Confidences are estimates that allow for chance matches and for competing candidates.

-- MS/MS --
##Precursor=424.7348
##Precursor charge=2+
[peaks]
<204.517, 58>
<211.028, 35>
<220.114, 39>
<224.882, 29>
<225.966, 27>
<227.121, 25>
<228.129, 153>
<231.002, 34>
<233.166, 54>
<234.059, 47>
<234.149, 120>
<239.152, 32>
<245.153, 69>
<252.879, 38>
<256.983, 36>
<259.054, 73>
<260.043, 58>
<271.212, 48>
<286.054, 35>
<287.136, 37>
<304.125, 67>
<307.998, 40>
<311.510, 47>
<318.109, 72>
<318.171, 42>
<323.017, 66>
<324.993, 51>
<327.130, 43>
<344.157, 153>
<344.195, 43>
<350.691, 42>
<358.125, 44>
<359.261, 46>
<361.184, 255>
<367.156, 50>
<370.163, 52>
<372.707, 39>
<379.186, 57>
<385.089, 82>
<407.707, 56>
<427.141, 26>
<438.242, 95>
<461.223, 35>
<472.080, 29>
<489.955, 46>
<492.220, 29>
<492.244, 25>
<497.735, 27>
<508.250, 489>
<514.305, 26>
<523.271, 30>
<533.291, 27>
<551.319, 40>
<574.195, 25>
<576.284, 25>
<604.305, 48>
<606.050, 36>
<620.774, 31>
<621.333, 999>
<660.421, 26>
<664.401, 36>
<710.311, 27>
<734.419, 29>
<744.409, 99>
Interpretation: NILFGER
Reliability: probable, 95%
Mass error: -0.2 ppm
Cleavages seen: 4 of 6
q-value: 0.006
Protein match: Protein SUE1, mitochondrial (SUE1, Q06524)
Protein's organism: Saccharomyces cerevisiae
Order taken from the database: G5-R7
Identified fragments: 287.136 y2-NH3, 344.157 y3-NH3, 361.184 y3, 508.250 y4, 604.305 y5-NH3, 621.333 y5, 734.419 y6

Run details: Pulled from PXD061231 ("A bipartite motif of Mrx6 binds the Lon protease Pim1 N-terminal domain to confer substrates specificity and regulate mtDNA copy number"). Organism(s): Saccharomyces cerevisiae. Experimental condition: material: mitochondria. enzyme=trypsin. Instrument = impact II. The peak lists were processed by MaxQuant, which moves fragments of known charge to their 1+ m/z.